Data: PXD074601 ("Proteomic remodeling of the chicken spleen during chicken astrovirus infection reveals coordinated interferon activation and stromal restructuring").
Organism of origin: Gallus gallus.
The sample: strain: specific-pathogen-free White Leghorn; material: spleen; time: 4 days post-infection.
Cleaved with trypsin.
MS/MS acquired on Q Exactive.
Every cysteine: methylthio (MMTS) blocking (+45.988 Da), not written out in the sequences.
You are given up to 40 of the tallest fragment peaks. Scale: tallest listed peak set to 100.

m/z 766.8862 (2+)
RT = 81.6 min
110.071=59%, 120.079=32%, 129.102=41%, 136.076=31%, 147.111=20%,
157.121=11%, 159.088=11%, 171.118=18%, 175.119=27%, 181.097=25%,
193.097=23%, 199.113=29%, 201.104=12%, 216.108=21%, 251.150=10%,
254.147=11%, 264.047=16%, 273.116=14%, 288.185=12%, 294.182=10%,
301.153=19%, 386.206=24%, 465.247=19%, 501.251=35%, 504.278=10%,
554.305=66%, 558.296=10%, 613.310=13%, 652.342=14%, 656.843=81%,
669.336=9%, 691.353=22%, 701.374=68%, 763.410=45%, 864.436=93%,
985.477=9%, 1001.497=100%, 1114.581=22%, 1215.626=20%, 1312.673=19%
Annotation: {"175.119": "y1 +R", "554.305": "y6", "701.374": "y7 +F", "864.436": "y8 +Y", "1001.497": "y9 +H", "501.251": "y9++", "1114.581": "y10 +L", "1215.626": "y11 +T", "1312.673": "y12 +P", "656.843": "y12++", "669.336": "b6", "193.097": "a2", "251.150": "internal-LH", "110.071": "imm. H", "120.079": "imm. F", "136.076": "imm. Y"}
Sequence: GYPTLHYFPAGPGR
Probability correct: 99%
Elemental formula: C73H101N19O18
Theoretical neutral mass: 1531.7572 Da
Share of listed intensity explained: 61%
Cleavages seen: 8 of 13
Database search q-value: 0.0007
Protein match: protein disulfide-isomerase (PDIA2, A0A1D5PKM6)
Protein positions: 472-485
Measured neutral mass: 1531.758 Da
Cleavage: one end was not made by the enzyme
Residues whose order the peaks leave open: G1-Y2, P9-G13